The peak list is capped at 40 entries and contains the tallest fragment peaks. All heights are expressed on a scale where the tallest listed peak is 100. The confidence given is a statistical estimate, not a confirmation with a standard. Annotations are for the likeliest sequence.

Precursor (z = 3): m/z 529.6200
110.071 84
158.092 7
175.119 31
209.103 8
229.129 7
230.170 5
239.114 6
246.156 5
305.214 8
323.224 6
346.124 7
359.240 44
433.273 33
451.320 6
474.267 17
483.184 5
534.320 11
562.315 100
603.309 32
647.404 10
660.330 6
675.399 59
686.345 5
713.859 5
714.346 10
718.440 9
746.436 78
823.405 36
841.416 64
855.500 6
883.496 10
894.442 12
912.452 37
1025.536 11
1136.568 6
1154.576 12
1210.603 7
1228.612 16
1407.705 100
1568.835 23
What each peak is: 175.119 y1 | 246.156 y2 | 359.240 y3 | 474.267 y4 | 603.309 y5 | 841.416 y7 | 912.452 y8 | 1025.536 y9 | 1154.576 y10 | 433.273 b1 | 562.315 b2 | 675.399 b3 | 746.436 b4 | 883.496 b5 | 1228.612 b8 | 158.092 y1-NH3 | 229.129 y2-NH3 | 686.345 y6-H2O | 823.405 y7-H2O | 894.442 y8-H2O | 1136.568 y10-H2O | 1210.603 b8-H2O | 534.320 a2 | 647.404 a3 | 718.440 a4 | 855.500 a5 | 209.103 int(AH) | 239.114 int(HT) | 346.124 int(TED) | 483.184 int(HTED) | 110.071 H immonium | 305.214 intact tag
Candidate sequences:
1. [TMTpro]-QELAHTEDLAR (prob. 0.99)
Modified residues: a TMTpro tag on the N-terminus
Molecular formula: C61[13C]7H112N18[15N]2O23
Intensity explained: 83%
Bonds covered: 10 of 10
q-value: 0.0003
Protein match: Ciliary rootlet coiled-coil protein 2 (Crocc2, F6XLV1)
Protein positions: 892-902
Protein's organism: Mus musculus
Order not fixed by the main ion series: none

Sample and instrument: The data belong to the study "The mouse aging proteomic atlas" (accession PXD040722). Derived from Mus musculus. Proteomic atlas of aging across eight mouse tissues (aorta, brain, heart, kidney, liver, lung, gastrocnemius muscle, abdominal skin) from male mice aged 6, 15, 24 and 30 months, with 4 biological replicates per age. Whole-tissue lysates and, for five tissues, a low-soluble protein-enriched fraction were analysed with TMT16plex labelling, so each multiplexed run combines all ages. Experimental condition: strain: C57BL/6J; genotype: wild type; mixed in run: ages 6, 15, 24 and 30 months. Proteins were subjected to digestion with trypsin. The spectra were recorded on Orbitrap Fusion Lumos.